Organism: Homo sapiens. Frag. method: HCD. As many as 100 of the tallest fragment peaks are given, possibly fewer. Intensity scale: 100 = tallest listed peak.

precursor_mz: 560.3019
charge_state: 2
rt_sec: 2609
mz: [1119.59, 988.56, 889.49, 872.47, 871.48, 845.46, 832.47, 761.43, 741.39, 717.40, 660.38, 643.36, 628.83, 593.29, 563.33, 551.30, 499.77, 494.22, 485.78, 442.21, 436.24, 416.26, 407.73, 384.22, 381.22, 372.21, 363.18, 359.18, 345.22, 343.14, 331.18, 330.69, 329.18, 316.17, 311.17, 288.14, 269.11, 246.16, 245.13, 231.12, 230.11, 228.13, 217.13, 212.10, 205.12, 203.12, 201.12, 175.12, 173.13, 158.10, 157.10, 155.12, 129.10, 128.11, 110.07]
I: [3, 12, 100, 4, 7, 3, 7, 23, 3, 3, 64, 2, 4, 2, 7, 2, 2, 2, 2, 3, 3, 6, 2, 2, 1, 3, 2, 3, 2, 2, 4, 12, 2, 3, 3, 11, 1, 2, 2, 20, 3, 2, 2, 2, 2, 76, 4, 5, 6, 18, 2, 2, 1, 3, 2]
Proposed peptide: MVGATPFAVAR [high]
Calculated monoisotopic mass: 1118.5906 Da
Share of listed intensity explained: 85%
Bonds covered: 10 of 10
Protein match: Interferon-stimulated gene 20 kDa protein (ISG20, Q96AZ6)
Peak labels: 175.12: y1; 246.16: y2; 345.22: y3; 416.26: y4; 563.33: y5; 660.38: y6; 330.69: y6(2+); 761.43: y7; 381.22: y7(2+); 832.47: y8; 889.49: y9; 988.56: y10; 231.12: b2; 288.14: b3; 359.18: b4; 643.36: y6-17; 372.21: y7-18(2+); 407.73: y8-18(2+); 871.48: y9-18; 436.24: y9-18(2+); 485.78: y10-18(2+); 442.21: b5-18; 203.12: a2; 551.30: p-18(2+); 1119.59: p; 129.10: int VG-28; 157.10: int VG; 212.10: int GAT-18; 217.13: int PF-28; 228.13: int VGA; 230.11: int GAT; 245.13: int PF; 316.17: int PFA; 329.18: int VGAT